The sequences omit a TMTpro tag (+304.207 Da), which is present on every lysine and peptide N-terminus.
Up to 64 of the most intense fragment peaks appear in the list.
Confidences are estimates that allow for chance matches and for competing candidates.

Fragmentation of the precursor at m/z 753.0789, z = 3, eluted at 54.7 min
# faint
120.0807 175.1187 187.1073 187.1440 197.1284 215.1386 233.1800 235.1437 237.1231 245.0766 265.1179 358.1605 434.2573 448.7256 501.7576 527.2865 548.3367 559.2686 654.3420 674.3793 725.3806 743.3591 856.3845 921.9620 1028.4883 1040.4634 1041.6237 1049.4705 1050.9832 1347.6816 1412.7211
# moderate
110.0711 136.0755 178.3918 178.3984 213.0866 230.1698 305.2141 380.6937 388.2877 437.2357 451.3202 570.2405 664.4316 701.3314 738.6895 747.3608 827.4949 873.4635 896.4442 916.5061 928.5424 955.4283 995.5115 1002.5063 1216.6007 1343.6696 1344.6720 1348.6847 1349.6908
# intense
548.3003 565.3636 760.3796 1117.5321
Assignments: y1+ +K at 451.3202, y2+ +N at 565.3636, y3+ +V at 664.4316, y4+ +Y at 827.4949, y5+ +T at 928.5424, y6+ +I at 1041.6237, b1+ +E at 434.2573, b2+ +N at 548.3003, b4+ +PD at 760.3796, b5+ +I at 873.4635, b6+ +E at 1002.5063, b7+ +D at 1117.5321, b8+ +V at 1216.6007, y2-NH3+ at 548.3367, b4-NH3+ at 743.3591, b10-H2O+ at 1412.7211, int. IT-CO at 187.1440, int. IT-H2O at 197.1284, int. PD at 213.0866, int. IT at 215.1386, int. TY-CO at 237.1231, int. ED at 245.0766, int. TY at 265.1179, int. DIE at 358.1605, int. PDIED at 570.2405, Imm-Y at 136.0755, intact tag at 305.2141
Peptide matches:
- ENPDIEDVITYVNK (firm)
PTMs: only the fixed ones; Molecular formula: C88[13C]14H163N19[15N]4O33; Error: +0.6 ppm; Share of listed intensity explained: 59%; Cleavages seen: 12 of 13; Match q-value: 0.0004; Protein: Protein SIC1 (SIC1, P38634); Residues: 240-253; Protein's organism: Saccharomyces cerevisiae; Precursor neutral mass: 2256.215 Da

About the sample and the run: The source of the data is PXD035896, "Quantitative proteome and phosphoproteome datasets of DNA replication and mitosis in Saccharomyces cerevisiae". The sample under study is from Saccharomyces cerevisiae. The study profiles proteome and phosphoproteome changes during S-phase progression and mitotic arrest in budding yeast. Triplicate cultures were synchronized in G1 with alpha factor and released into fresh medium (harvested at 30 and 40 min, early and late S-phase) or into nocodazole (harvested at 90 min, mitotic arrest). Samples were multiplexed with TMT isobaric tags. Recorded for this sample: strain: W303; material: cells; genotype: wild type; medium: YEPD (yeast extract, peptone, glucose); method: TMT isobaric labelling. Protease used: trypsin. The experiment used HCD for fragmentation.